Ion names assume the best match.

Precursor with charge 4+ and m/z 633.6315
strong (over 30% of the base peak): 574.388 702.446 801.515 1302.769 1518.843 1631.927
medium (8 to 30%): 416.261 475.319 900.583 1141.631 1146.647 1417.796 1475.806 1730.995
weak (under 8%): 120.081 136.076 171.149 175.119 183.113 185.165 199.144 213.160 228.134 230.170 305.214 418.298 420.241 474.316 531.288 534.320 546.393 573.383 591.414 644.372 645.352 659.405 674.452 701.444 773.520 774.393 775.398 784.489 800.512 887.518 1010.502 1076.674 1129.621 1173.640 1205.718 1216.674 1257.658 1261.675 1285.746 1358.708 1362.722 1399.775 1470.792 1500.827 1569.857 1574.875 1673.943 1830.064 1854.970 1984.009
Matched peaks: 175.119 -> y1 | 416.261 -> y3 | 531.288 -> y4 | 644.372 -> y5 | 1076.674 -> y6 | 1205.718 -> y7 | 1302.769 -> y8 | 1417.796 -> y9 | 1518.843 -> y10 | 1631.927 -> y11 | 1730.995 -> y12 | 1830.064 -> y13 | 418.298 -> b1 | 475.319 -> b2 | 574.388 -> b3 | 702.446 -> b4 | 801.515 -> b5 | 900.583 -> b6 | 1285.746 -> y8-NH3 | 1399.775 -> y9-H2O | 1500.827 -> y10-H2O | 784.489 -> b5-NH3 | 546.393 -> a3 | 674.452 -> a4 | 773.520 -> a5 | 171.149 -> int VV-CO | 185.165 -> int VI-CO | 199.144 -> int VV | 213.160 -> int VI | 228.134 -> int VQ | 659.405 -> int PEK(tmtpro) | 887.518 -> int PEK(tmtpro)LD | 305.214 -> cleaved tag
Likeliest peptide: (tmtpro)-LGVQVVITDPEK(tmtpro)LDQIR
Estimated confidence: very strong
Alternative assignments: none in contention
Modifications: a TMTpro tag on the N-terminus and a TMTpro tag on K12
Share of listed intensity explained: 79%
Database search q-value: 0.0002
Taxon: Rattus norvegicus
Residues the ladder does not order: Q15-I16

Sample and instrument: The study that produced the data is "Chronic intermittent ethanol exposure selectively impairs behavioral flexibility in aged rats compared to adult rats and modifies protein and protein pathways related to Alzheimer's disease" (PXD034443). Sampled organism(s): Rattus norvegicus. Conditions of this sample: material: hippocampus; time: young adult (8 weeks old at start); tmt mix: ethanol gavage and water gavage rats; fraction: 8. Digestion enzyme: trypsin. The experiment used Q Exactive HF as its mass spectrometer.